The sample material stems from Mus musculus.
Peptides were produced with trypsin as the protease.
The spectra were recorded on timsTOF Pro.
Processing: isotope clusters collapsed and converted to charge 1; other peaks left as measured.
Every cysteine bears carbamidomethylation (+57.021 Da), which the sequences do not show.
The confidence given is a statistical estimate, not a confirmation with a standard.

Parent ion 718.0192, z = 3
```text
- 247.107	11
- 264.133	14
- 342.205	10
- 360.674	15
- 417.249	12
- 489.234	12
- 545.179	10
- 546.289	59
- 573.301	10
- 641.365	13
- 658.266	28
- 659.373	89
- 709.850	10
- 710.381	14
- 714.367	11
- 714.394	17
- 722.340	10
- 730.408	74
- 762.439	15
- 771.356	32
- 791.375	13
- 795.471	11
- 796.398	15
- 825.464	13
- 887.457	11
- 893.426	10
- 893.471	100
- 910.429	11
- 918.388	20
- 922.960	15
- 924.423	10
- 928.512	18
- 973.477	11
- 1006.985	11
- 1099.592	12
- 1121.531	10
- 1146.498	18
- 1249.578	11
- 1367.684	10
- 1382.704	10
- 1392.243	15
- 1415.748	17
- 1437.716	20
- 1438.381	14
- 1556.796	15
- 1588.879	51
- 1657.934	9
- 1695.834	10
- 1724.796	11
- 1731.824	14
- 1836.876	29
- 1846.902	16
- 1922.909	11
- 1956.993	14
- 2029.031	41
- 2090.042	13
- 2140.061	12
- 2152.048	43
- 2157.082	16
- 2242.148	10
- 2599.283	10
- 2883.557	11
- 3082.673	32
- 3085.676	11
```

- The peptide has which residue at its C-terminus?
  R, arginine.

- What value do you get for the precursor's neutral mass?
  Neutral mass: 2151.036 Da; formula: (m/z − 1.00728) × 3.

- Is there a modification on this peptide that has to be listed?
  Yes. Modification list: oxidation on M9.

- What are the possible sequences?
  1. GAGDEDLIM(ox)LDIYAIEELR (confident, 99%)

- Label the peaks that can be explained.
  893.471 y7, 659.373 y5, 730.408 y6, 546.289 y4, 2152.048 parent, 771.356 b8, 658.266 b7, 918.388 b9, 1146.498 b11, 641.365 y5-H2O, 417.249 y3, 545.179 b6, 342.205 internal-DLI